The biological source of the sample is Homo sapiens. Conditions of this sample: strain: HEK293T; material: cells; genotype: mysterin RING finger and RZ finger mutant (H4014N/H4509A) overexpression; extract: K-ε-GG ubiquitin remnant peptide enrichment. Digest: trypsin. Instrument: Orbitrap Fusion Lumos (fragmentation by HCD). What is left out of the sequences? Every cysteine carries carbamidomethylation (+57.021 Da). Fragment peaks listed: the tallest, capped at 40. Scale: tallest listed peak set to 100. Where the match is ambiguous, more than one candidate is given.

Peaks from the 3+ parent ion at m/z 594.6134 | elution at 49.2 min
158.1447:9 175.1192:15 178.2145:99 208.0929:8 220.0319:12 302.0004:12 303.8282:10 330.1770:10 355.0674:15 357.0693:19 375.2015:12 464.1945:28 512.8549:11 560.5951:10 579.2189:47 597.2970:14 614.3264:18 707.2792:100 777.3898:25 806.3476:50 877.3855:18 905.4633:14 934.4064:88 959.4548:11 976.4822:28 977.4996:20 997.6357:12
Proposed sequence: SK(gg)LGNYAGAVQDCER
Conf.: 99%
Mods: a diglycine remnant of ubiquitin on K2; Chemical formula: C72H116N24O27S; Intensity explained: 63%; Bonds covered: 10 of 14; Organism: Homo sapiens; Precursor neutral mass: 1780.818 Da
Fragment annotation: y1 at 175.1192, y3 at 464.1945, y4 at 579.2189, y5 at 707.2792, y6 at 806.3476, y7 at 877.3855, y8 at 934.4064, b2 at 330.1770, b5 at 614.3264, b6 at 777.3898, b9 at 976.4822, b5-17 at 597.2970, b9-17 at 959.4548